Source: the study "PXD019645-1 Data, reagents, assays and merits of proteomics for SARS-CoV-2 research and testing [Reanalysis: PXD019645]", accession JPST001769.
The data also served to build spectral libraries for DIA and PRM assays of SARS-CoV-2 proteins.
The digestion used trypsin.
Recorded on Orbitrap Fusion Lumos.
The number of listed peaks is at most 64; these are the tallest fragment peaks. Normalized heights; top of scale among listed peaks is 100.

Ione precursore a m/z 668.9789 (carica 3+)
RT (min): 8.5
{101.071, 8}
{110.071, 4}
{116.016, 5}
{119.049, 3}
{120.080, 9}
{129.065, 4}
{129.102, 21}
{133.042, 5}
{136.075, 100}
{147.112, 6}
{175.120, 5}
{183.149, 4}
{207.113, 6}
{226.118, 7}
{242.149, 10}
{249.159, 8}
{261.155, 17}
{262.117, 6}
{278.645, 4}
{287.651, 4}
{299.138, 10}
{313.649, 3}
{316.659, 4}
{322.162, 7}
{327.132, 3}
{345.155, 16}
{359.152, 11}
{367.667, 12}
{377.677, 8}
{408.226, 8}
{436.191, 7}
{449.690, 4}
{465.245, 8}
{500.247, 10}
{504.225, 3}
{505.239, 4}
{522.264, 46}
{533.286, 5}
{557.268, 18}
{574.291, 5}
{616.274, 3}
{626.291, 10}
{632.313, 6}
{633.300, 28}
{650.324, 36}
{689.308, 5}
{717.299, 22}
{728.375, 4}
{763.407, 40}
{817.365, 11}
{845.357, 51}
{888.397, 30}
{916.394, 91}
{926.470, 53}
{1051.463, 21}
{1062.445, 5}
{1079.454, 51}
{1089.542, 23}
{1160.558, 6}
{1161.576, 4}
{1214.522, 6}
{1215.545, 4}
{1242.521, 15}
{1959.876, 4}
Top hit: LRDDGC(+57.02)QAYYLQGGFNK, very high, 99%
Mods: carbamidomethylation on C6
Chemical formula: C87H129N25O28S
Theoretical neutral mass: 2003.9160 Da
Share of listed intensity explained: 82%
Neutral mass: 2003.915 Da
Peak identities: 101.071: Imm-Q, 120.080: Imm-F, 129.102: y1-18, 133.042: Imm-C(cam), 136.075: Imm-Y, 147.112: y1, 242.149: int. LQ, 261.155: y2, 262.117: int. FN, 299.138: int. YY-28, 327.132: int. YY, 359.152: b6^2+, 408.226: y3, 449.690: b8-18^2+, 465.245: y4, 500.247: b4, 505.239: y5-17, 522.264: y5, 557.268: b5, 633.300: y6-17, 650.324: y6, 717.299: b6, 763.407: y7, 817.365: a7, 845.357: b7, 888.397: a8, 916.394: b8, 926.470: y8, 1051.463: a9, 1079.454: b9, 1089.542: y9, 1160.558: y10, 1214.522: a10, 1242.521: b10